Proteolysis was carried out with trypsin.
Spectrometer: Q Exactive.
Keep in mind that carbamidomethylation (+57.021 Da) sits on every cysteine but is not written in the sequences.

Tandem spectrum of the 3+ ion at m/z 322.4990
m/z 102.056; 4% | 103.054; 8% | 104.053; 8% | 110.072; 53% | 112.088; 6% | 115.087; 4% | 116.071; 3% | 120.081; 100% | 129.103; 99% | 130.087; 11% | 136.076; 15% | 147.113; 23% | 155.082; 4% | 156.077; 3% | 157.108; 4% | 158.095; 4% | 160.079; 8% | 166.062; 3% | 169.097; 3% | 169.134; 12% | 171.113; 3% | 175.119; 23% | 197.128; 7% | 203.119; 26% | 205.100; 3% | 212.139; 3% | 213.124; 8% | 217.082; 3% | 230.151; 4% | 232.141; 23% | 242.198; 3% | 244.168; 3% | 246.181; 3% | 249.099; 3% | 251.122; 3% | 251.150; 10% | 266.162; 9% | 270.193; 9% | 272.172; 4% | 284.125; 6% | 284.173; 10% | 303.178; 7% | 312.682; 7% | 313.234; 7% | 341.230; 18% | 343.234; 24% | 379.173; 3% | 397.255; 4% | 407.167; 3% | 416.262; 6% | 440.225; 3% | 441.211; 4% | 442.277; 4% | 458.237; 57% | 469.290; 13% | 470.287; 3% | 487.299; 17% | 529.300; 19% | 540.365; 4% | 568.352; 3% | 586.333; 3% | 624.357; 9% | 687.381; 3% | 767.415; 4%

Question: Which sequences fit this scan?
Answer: FMTKPEGR
Est. probability: 99%

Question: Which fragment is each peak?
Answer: y1 = 175.119; y2 = 232.141; y4 = 458.237; y5 = 586.333; y6 = 687.381; y1-H2O = 157.108; y1-NH3 = 158.095; y4-H2O = 440.225; y4-NH3 = 441.211; a2 = 251.122; internal PEG = 284.125; E immonium = 102.056; M immonium = 104.053; R-NH3 immonium = 112.088; F immonium = 120.081

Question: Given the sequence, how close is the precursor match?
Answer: Theoretical m/z 322.5006; mass error -5.0 ppm.

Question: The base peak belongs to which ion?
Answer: m/z 120.081 is F immonium: the immonium ion of phenylalanine.

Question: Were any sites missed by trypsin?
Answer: None.

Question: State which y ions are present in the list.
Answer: y1, y2, y4, y5 and y6.